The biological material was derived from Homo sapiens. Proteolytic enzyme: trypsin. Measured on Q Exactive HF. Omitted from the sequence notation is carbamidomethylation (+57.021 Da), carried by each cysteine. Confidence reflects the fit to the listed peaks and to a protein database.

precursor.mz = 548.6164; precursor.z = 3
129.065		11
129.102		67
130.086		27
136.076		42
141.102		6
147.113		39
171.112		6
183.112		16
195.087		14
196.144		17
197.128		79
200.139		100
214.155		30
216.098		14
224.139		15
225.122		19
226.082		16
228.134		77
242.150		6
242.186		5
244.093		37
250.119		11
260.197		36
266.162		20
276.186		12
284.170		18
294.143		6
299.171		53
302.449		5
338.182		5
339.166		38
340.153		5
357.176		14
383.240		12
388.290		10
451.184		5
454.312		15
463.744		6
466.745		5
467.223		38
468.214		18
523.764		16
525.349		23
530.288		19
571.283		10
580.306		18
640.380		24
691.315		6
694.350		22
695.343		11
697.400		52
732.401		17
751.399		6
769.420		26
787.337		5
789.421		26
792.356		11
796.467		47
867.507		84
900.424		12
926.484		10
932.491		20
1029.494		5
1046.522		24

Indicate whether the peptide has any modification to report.
No modification to report.

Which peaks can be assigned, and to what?
* 147.113 = y1
* 260.197 = y2
* 388.290 = y3
* 525.349 = y4
* 640.380 = y5
* 769.420 = y6
* 932.491 = y7
* 466.745 = y7²⁺
* 1046.522 = y8
* 523.764 = y8²⁺
* 580.306 = y9²⁺
* 242.150 = b2
* 129.102 = y1-H2O
* 130.086 = y1-NH3
* 242.186 = y2-H2O
* 751.399 = y6-H2O
* 1029.494 = y8-NH3
* 224.139 = b2-H2O
* 225.122 = b2-NH3
* 338.182 = b3-H2O
* 339.166 = b3-NH3
* 467.223 = b4-H2O
* 468.214 = b4-NH3
* 694.350 = b6-H2O
* 695.343 = b6-NH3
* 214.155 = a2
* 357.176 = int(LNE)
* 136.076 = imm(Y)

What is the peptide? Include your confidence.
* QLNEINYEDHKLK (very strong)